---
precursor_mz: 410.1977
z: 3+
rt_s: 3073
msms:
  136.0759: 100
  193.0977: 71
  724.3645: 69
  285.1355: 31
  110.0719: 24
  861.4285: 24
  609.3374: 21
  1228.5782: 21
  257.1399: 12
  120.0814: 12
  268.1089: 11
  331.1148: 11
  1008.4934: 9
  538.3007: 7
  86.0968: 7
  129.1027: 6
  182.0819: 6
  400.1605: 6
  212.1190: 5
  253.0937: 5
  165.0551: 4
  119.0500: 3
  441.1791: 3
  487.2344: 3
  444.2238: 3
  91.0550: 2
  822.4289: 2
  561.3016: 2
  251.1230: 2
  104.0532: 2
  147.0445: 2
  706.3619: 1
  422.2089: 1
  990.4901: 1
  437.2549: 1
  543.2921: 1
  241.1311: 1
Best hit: GYFHDATRVY, 0.99
Mass error: +3.2 ppm
Share of listed intensity explained: 86%
Cleavages seen: 7 of 9
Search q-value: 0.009
Protein's organism: Homo sapiens
Order not shown by the fragments: G1-Y2, R8-V9
Matched peaks:
110.0719	imm. H
120.0814	imm. F
136.0759	imm. Y
182.0819	y1
193.0977	a2
253.0937	internal HD
257.1399	internal FH-CO
285.1355	internal FH
400.1605	internal FHD
422.2089	y7-H2O²⁺
437.2549	y3
444.2238	internal DATR
538.3007	y4
609.3374	y5
724.3645	y6
861.4285	y7
990.4901	y8-H2O
1008.4934	y8
1228.5782	p

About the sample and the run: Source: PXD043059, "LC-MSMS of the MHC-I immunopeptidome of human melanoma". Taxonomy: Homo sapiens. The sample: extract: MHC class I immunoprecipitated peptides. The analysis was done without digesting the sample with a protease. Instrument used: orbitrap.